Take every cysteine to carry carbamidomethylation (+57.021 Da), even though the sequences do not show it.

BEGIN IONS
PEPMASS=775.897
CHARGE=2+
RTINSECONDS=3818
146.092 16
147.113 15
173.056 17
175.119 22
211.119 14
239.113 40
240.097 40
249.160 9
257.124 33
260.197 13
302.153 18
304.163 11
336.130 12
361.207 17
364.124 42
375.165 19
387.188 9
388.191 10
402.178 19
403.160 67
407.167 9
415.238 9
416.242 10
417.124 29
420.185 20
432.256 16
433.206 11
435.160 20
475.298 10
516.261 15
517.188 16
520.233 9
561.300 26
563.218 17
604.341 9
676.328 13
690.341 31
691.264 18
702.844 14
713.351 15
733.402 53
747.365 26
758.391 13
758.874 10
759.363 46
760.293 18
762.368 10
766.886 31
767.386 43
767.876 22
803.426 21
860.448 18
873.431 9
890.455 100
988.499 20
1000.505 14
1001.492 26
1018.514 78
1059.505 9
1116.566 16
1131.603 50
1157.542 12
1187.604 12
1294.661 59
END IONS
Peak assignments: 147.113 [y1+]; 432.256 [y3+]; 561.300 [y4+]; 690.341 [y5+]; 803.426 [y6+]; 890.455 [y7+]; 1018.514 [y8+]; 1131.603 [y9+]; 1294.661 [y10+]; 257.124 [b2+]; 420.185 [b3+]; 702.844 [b11++]; 873.431 [y7-NH3+]; 1000.505 [y8-H2O+]; 1001.492 [y8-NH3+]; 239.113 [b2-H2O+]; 240.097 [b2-NH3+]; 402.178 [b3-H2O+]; 403.160 [b3-NH3+]; 766.886 [parent-H2O++]; 767.386 [parent-NH3++]
Call: QQYLQSIEEREK
Estimated confidence: firm
Modifications: none
Calculated monoisotopic mass: 1549.7736 Da
Intensity explained: 51%
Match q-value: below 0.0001
Protein match: Succinate dehydrogenase [ubiquinone] iron-sulfur subunit, mitochondrial (SDHB, P21912)
Location: 168-179
Order not fixed by the main ion series: R10-E11

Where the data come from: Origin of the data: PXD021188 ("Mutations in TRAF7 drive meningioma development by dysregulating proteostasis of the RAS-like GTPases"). Sample organism: Homo sapiens. Sample details: material: primary meningeal cells; extract: tryptic digest, total proteome. Proteins were digested with trypsin. Mass spectrometer used: Q Exactive HF.